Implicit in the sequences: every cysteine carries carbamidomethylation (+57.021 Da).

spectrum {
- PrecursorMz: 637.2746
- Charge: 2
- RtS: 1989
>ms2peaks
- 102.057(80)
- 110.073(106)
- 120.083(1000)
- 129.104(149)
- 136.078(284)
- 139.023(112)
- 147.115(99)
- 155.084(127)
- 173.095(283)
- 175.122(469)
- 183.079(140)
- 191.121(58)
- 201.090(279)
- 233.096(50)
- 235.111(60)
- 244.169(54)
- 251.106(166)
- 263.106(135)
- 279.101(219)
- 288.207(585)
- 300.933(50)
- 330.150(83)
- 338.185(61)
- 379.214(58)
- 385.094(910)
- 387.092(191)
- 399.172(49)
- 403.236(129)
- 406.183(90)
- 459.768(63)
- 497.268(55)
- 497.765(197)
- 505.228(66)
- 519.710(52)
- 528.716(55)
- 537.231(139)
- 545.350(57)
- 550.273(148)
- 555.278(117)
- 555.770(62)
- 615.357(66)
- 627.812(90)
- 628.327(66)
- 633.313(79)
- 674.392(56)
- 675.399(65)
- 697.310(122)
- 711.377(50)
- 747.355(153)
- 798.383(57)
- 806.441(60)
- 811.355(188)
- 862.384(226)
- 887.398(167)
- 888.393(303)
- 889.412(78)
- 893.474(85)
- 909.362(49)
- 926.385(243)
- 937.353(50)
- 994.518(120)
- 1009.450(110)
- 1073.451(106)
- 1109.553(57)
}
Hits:
1. EAFDNM[Oxidation]M[Oxidation]DIR | 0.99
Modified residues: oxidation on M6 and oxidation on M7; Calculated mass: 1272.5115 Da; Error: +18.2 ppm; Share of listed intensity explained: 52%; Bonds covered: 8 of 9; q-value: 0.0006; Measured neutral mass: 1272.535 Da; Order taken from the database: E1-A2
Fragment annotation:
a1	102.057
Imm-F	120.083
a2	173.095
y1	175.122
b2-18	183.079
b2	201.090
int. FD-28	235.111
int. FD	263.106
y2	288.207
b3-18	330.150
y3	403.236
y6(2+)	406.183
y8-64(2+)	505.228
y8-17(2+)	528.716
y8(2+)	537.231
y4	550.273
y5-64	633.313
y5	697.310
y6-64	747.355
y6	811.355
y7-64	862.384
y7-17	909.362
y7	926.385
y8-64	1009.450
y8	1073.451

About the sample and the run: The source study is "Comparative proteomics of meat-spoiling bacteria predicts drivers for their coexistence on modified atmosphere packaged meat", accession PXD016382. Sample details: material: bacterial cells; medium: meat simulation medium; time: exponential growth phase. Digestion enzyme: trypsin. Spectra were acquired by HCD fragmentation; the instrument was Q Exactive HF-X.